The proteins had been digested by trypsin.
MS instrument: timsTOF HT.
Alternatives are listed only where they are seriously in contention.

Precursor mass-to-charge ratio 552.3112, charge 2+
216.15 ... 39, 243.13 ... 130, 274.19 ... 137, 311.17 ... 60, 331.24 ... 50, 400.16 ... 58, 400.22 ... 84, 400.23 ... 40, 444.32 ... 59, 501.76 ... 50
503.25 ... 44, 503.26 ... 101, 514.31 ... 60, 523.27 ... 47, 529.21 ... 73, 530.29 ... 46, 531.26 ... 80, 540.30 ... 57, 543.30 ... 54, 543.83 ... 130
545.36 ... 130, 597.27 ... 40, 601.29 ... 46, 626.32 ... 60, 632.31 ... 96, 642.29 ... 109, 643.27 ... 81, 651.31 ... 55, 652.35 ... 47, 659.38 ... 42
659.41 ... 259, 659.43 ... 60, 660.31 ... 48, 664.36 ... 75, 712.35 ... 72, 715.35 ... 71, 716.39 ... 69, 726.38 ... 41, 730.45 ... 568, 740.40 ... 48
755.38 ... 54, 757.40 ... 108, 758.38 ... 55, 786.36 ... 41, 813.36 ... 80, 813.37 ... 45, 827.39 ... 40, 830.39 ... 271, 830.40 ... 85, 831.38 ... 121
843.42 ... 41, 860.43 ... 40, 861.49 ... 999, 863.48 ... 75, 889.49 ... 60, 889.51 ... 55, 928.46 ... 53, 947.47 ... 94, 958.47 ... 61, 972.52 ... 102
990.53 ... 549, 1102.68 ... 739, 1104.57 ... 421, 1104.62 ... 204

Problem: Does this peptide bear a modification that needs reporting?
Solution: No, there is none to report.

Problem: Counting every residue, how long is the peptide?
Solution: It contains 10 residues.

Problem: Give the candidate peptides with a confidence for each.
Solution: IEMANTLIAK (very high, 99%)

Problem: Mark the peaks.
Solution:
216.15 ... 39 ?, 243.13 ... 130 b(2), 274.19 ... 137 ?, 311.17 ... 60 ?, 331.24 ... 50 y(3), 400.16 ... 58 ?, 400.22 ... 84 ?, 400.23 ... 40 ?, 444.32 ... 59 y(4), 501.76 ... 50 ?
503.25 ... 44 ?, 503.26 ... 101 ?, 514.31 ... 60 ?, 523.27 ... 47 ?, 529.21 ... 73 ?, 530.29 ... 46 ?, 531.26 ... 80 ?, 540.30 ... 57 ?, 543.30 ... 54 p-H2O²⁺, 543.83 ... 130 ?
545.36 ... 130 y(5), 597.27 ... 40 ?, 601.29 ... 46 ?, 626.32 ... 60 ?, 632.31 ... 96 a(6), 642.29 ... 109 b(6)-H2O, 643.27 ... 81 b(6)-NH3, 651.31 ... 55 ?, 652.35 ... 47 ?, 659.38 ... 42 ?
659.41 ... 259 y(6), 659.43 ... 60 ?, 660.31 ... 48 b(6), 664.36 ... 75 ?, 712.35 ... 72 ?, 715.35 ... 71 ?, 716.39 ... 69 ?, 726.38 ... 41 ?, 730.45 ... 568 y(7), 740.40 ... 48 ?
755.38 ... 54 b(7)-H2O, 757.40 ... 108 ?, 758.38 ... 55 ?, 786.36 ... 41 ?, 813.36 ... 80 ?, 813.37 ... 45 ?, 827.39 ... 40 ?, 830.39 ... 271 ?, 830.40 ... 85 ?, 831.38 ... 121 ?
843.42 ... 41 ?, 860.43 ... 40 ?, 861.49 ... 999 y(8), 863.48 ... 75 ?, 889.49 ... 60 ?, 889.51 ... 55 ?, 928.46 ... 53 ?, 947.47 ... 94 ?, 958.47 ... 61 ?, 972.52 ... 102 y(9)-H2O
990.53 ... 549 y(9), 1102.68 ... 739 ?, 1104.57 ... 421 ?, 1104.62 ... 204 ?

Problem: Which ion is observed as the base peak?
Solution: You are looking at y(8) at m/z 861.49, which corresponds to the last 8 residues (MANTLIAK), charge 1+.

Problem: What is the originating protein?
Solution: Clp protease ClpP (D1632_15465, A0A3M7LBQ8), residues 330 to 339.

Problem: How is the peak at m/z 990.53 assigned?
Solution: The ion y(9) accounts for m/z 990.53: the last 9 residues (EMANTLIAK), charge 1+.

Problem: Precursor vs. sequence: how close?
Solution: Calculation gives m/z 552.3101, hence an error of +2.0 ppm.